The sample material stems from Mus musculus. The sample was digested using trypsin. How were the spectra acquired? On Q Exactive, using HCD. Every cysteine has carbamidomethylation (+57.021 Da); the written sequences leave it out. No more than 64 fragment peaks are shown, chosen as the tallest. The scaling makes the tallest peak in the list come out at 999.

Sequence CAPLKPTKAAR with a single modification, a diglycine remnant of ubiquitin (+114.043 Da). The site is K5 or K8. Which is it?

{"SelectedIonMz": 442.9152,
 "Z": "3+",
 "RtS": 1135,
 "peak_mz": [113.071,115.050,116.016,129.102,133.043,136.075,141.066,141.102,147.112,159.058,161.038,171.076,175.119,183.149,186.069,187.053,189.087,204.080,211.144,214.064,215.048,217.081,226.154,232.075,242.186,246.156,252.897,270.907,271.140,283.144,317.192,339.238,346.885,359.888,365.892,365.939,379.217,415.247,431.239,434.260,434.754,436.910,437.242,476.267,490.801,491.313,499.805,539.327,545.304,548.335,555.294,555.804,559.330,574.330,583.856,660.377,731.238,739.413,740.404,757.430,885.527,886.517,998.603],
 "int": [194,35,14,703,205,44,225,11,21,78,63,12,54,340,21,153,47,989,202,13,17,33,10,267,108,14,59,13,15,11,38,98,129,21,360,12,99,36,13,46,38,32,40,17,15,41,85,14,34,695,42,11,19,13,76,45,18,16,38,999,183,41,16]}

Checked against y6++ at 379.217, y5 at 660.377 and y6 at 757.430: K8 fits, no fit for K5. It sits on K8: CAPLKPTK(+114.04)AAR.

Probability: 0.99
Explained peaks: 133.043 -> a1; 175.119 -> y1; 183.149 -> internal PL-CO; 204.080 -> a2; 211.144 -> internal PL; 214.064 -> b2-H2O; 226.154 -> internal KP; 232.075 -> b2; 242.186 -> internal LK; 246.156 -> y2; 317.192 -> y3; 339.238 -> internal PLK; 365.892 -> y9+++; 379.217 -> y6++; 434.260 -> y7-H2O++; 434.754 -> y7-NH3++; 436.910 -> parent-H2O+++; 437.242 -> parent-NH3+++; 490.801 -> y8-H2O++; 499.805 -> y8++; 539.327 -> y9-H2O++; 548.335 -> y9++; 559.330 -> y4; 583.856 -> y10++; 660.377 -> y5; 739.413 -> y6-H2O; 740.404 -> y6-NH3; 757.430 -> y6; 885.527 -> y7; 998.603 -> y8